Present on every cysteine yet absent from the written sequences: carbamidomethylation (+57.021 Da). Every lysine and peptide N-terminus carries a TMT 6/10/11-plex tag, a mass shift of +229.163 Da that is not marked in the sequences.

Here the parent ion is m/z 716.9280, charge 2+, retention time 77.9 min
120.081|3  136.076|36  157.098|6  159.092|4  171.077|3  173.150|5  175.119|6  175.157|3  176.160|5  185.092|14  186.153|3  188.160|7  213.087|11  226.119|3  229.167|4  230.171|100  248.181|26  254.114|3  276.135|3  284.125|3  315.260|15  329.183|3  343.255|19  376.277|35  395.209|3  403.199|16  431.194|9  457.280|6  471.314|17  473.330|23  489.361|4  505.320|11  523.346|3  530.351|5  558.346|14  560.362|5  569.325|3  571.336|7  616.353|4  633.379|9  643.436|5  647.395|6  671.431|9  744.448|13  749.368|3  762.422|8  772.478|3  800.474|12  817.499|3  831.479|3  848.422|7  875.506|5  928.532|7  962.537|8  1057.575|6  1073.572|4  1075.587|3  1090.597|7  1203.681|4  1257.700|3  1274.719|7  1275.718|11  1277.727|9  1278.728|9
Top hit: LQSLEQEK, probability 99%
PTMs: only the fixed ones
Share of listed intensity explained: 50%
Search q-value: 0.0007
Protein's organism: Mus musculus
Precursor neutral mass: 1431.841 Da
Assignments: {"y1": 376.277, "y2": 505.320, "y3": 633.379, "y4": 762.422, "y5": 875.506, "y6": 962.537, "y7": 1090.597, "b1": 343.255, "b2": 471.314, "b3": 558.346, "b4": 671.431, "b5": 800.474, "b6": 928.532, "b7": 1057.575, "y3-NH3": 616.353, "y7-NH3": 1073.572, "a1": 315.260, "a3": 530.351, "a4": 643.436, "a5": 772.478, "int(QSL)": 329.183, "cleaved tag": 230.171}

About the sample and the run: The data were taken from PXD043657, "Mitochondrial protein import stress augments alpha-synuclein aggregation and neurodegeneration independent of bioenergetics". Taxon: Mus musculus. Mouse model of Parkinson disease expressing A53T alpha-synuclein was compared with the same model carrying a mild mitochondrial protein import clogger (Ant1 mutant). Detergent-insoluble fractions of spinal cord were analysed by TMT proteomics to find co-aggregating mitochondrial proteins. Recorded for this sample: material: spinal cord, Triton X-100 insoluble fraction; extract: 0.5% Triton X-100 insoluble fraction. Peptides were generated by digestion with trypsin. The instrument used was Orbitrap Fusion Lumos.